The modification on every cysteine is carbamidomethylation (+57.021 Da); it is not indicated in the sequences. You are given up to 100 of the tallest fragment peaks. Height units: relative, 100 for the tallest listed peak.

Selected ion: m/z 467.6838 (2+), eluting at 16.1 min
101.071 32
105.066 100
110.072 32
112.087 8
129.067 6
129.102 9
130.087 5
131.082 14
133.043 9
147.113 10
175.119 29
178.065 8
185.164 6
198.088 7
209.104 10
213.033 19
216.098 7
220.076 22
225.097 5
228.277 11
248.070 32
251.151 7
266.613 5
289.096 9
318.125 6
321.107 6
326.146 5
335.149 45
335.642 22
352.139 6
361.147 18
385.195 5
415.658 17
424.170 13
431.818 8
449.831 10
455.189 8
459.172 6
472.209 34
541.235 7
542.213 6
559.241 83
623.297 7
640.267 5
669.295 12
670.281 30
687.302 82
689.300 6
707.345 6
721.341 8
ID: SCQSHCR 0.99
PTMs: only the fixed ones
Formula: C33H55N15O13S2
Calculated monoisotopic mass: 933.3545 Da
Precursor error: -1.6 ppm
Explained intensity: 64%
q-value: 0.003
Stretches of unproven order: none
Explained peaks: 175.12: y1 | 335.15: y2 | 472.21: y3 | 559.24: y4 | 687.30: y5 | 424.17: y6++ | 248.07: b2 | 318.13: y2-NH3 | 541.24: y4-H2O | 542.21: y4-NH3 | 669.30: y5-H2O | 670.28: y5-NH3 | 335.64: y5-NH3++ | 415.66: y6-NH3++ | 220.08: a2 | 459.17: precursor-NH3++ | 198.09: internal QS-H2O | 216.10: internal QS | 225.10: internal SH | 289.10: internal CQ | 101.07: imm. Q | 110.07: imm. H | 112.09: imm. R-NH3 | 133.04: imm. C(cam)

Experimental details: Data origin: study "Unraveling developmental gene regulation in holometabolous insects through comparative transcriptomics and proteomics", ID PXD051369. Species: Bombyx mori. Experimental condition: material: whole animal; time: egg, freshly laid (white); stage: egg. Protease used: trypsin. How were the spectra acquired? On Orbitrap Exploris 480, using HCD.